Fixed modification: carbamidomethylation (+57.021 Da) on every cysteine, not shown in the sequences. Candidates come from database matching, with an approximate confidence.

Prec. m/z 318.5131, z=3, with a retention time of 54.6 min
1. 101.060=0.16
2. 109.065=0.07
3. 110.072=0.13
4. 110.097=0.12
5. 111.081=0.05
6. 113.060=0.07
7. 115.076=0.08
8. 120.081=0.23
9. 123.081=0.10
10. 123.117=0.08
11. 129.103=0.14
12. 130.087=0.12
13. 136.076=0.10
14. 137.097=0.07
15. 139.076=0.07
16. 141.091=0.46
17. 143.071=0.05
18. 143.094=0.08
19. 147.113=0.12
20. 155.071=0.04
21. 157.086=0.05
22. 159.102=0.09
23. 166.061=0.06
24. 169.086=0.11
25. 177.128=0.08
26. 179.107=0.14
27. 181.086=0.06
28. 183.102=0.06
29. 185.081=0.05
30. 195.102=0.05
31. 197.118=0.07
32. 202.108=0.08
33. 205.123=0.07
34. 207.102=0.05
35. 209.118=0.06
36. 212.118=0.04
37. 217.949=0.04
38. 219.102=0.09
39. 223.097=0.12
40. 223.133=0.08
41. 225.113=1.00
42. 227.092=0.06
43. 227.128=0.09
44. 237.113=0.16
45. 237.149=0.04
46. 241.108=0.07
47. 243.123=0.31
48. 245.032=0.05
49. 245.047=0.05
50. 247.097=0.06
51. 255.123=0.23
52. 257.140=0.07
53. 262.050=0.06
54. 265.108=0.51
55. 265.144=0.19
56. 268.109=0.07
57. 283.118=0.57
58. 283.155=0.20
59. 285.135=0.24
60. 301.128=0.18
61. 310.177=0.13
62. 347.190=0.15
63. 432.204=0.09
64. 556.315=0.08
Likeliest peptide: IFHFVYK [90%]
Calculated mass: 952.5171 Da
Error: +0.4 ppm
Protein: Ras and Rab interactor 2 (RIN2, Q8WYP3)
Species: Homo sapiens
Measured neutral mass: 952.517 Da
Peptide ends: one end was not made by the enzyme
Order taken from the database: I1-F2, F4-V5
Matched peaks:
| m/z | ion |
|---|---|
| 110.072 | H immonium |
| 120.081 | F immonium |
| 129.103 | y1-H2O |
| 130.087 | y1-NH3 |
| 136.076 | Y immonium |
| 147.113 | y1 |
| 310.177 | y2 |
| 347.190 | y5++ |
| 556.315 | y4 |

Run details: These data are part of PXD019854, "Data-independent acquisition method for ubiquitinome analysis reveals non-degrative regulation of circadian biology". Sample species: Homo sapiens. Sample details: strain: U2OS; material: cells; treatment: MG132 (proteasome inhibitor); dose: 10 µM; time: 4 h; medium: DMEM with 10% fetal bovine serum; extract: diGly (K-ε-GG) antibody enrichment; fraction: pool P2. Digestion enzyme: trypsin. Peptides were fragmented with HCD and the spectra were recorded on Q Exactive.